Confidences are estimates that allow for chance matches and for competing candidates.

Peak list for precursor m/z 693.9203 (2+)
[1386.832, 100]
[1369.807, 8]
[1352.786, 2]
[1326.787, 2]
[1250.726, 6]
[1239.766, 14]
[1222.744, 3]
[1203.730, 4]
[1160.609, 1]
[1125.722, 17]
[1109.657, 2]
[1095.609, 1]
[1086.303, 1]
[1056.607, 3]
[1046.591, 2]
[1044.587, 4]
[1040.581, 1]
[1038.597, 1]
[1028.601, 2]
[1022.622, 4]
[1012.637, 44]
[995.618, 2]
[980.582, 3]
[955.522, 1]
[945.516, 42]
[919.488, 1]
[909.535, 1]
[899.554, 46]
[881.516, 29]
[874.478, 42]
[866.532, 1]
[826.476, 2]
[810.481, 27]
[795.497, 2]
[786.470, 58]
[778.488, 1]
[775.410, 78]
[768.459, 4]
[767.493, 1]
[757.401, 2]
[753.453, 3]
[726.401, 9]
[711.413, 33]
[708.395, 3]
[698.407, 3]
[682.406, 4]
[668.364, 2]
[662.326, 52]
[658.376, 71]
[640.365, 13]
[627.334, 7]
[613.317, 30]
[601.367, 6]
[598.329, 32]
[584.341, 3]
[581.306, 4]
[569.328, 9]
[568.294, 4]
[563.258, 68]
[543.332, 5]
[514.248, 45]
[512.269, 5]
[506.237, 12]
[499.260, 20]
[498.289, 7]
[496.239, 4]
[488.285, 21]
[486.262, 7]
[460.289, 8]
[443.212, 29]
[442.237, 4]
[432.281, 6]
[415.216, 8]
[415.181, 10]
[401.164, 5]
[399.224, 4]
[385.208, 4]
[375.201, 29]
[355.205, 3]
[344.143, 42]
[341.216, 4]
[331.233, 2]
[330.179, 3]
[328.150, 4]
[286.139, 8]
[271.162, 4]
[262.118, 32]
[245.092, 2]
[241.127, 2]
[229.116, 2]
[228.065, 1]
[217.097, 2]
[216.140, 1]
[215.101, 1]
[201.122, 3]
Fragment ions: y2-NH3 201.12 | b2-NH3 245.09 | b2 262.12 | int(PET) 328.15 | y3 331.23 | int(NIL) 341.22 | b3 375.20 | int(ETLA) 415.22 | y4 432.28 | a4 460.29 | b4 488.29 | int(PETLA) 512.27 | b5-NH3 584.34 | b5 601.37 | y6-H2O 640.37 | y6 658.38 | y7-H2O 768.46 | y7 786.47 | y8 899.55 | y9-NH3 995.62 | y9 1012.64 | b9-H2O 1038.60 | b9 1056.61 | y10 1125.72 | y11-NH3 1222.74 | y11 1239.77 | p 1386.83
Proposed sequence: FNILIKPETLAK 99%
PTMs: none; Monoisotopic mass: 1385.8282 Da; Share of listed intensity explained: 40%; Bonds covered: 8 of 11; Source protein: Nardilysin (Nrdc, Q8BHG1); Neutral mass: 1385.826 Da; Cleavage: one end was not made by the enzyme; Stretches of unproven order: P7-E8, L10-K12

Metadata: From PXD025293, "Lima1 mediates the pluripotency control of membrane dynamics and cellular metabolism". Sampled organism(s): Mus musculus. Proximity-biotinylated lysates (1 mg) digested with LysC/trypsin; biotinylated peptides enriched with anti-biotin antibody beads; C18 Stage tips; nanoElute C18 90 min gradient; timsTOF Pro positive mode PASEF. The sample: treatment: proximity-dependent biotinylation of Lima1 interactors; extract: anti-biotin antibody enrichment of biotinylated peptides. The peptides result from digestion with trypsin. The instrument was timsTOF Pro. These are deconvoluted peaks, so an ion of higher charge, the precursor included, can appear at its 1+ m/z.